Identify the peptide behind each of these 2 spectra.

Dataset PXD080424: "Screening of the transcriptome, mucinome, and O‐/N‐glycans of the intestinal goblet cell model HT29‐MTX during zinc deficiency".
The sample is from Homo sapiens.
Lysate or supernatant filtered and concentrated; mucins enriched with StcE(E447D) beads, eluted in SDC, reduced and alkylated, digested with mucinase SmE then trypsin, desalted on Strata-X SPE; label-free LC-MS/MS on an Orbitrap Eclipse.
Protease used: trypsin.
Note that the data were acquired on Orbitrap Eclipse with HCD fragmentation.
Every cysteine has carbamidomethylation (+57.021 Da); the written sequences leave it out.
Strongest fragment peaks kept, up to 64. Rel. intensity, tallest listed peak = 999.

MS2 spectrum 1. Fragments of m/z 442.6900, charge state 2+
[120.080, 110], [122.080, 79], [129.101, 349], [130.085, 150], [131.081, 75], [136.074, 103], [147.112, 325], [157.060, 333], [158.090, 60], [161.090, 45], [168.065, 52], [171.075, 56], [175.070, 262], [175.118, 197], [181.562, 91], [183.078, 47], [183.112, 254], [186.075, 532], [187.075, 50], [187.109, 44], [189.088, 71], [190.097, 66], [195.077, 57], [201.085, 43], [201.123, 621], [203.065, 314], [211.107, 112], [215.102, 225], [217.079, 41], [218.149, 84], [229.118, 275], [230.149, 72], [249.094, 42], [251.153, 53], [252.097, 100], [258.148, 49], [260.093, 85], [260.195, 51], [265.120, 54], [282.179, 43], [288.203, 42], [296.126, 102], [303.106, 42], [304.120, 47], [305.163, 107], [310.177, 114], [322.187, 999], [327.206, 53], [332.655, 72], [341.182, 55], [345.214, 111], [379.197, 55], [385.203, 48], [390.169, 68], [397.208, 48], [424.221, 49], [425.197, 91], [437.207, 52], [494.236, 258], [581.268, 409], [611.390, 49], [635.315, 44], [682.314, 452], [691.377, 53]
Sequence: SDTSGDFR
Chance of being right: 99%
Explained intensity: 37%
Backbone bonds with an ion: 6 of 7
Residues the ladder does not order: S1-D2
What each peak is: [(120.080, "imm(F)"), (158.090, "y1-NH3"), (175.070, "a2"), (175.118, "y1"), (203.065, "b2"), (304.120, "b3"), (305.163, "y2-NH3"), (322.187, "y2"), (332.655, "y6-H2O++"), (390.169, "y7-H2O++"), (437.207, "y3"), (494.236, "y4"), (581.268, "y5"), (682.314, "y6")]

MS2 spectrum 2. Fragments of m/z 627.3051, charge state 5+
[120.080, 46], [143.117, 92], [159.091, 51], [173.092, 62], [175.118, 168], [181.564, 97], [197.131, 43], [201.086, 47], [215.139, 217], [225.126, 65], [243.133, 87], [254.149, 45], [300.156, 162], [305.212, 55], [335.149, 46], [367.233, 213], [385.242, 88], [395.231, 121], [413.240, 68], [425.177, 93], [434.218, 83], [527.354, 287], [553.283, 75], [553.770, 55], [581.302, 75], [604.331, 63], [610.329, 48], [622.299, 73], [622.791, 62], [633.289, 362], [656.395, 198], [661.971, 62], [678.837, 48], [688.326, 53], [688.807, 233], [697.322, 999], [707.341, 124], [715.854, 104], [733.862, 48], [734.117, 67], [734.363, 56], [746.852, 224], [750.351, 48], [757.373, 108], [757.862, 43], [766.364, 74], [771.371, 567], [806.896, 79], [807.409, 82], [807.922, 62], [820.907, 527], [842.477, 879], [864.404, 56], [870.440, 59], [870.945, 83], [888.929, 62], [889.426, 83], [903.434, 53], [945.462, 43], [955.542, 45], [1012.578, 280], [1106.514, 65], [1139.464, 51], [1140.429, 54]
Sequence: AESHPEVNIEHLGQVVQCSREEGLVCR
Chance of being right: 99%
Explained intensity: 51%
Backbone bonds with an ion: 16 of 26
Residues the ladder does not order: A1-E2, S3-H4, P5-V7, N8-E10, S19-E22, G23-L24
What each peak is: [(173.092, "a2"), (175.118, "y1"), (201.086, "b2"), (335.149, "y2"), (425.177, "b4"), (434.218, "y3"), (553.283, "y9++"), (553.770, "b10++"), (604.331, "y5"), (622.299, "b11++"), (633.289, "y10++"), (678.837, "b12++"), (688.326, "y11-H2O++"), (688.807, "y11-NH3++"), (697.322, "y11++"), (707.341, "b13++"), (746.852, "y12++"), (750.351, "b7"), (771.371, "b14++"), (820.907, "b15++"), (870.440, "b16++"), (870.945, "b16++ 13C"), (888.929, "y15++"), (889.426, "y15++ 13C"), (903.434, "y23+++"), (945.462, "y16++"), (1106.514, "b10")]
Apparently also in the isolation window: ELGIWEPLAVK/2 at m/z 627.86, with b2 243.133, b3 300.156, b4 413.240, y5 527.354, y6 656.395, y7 842.477, y9 1012.578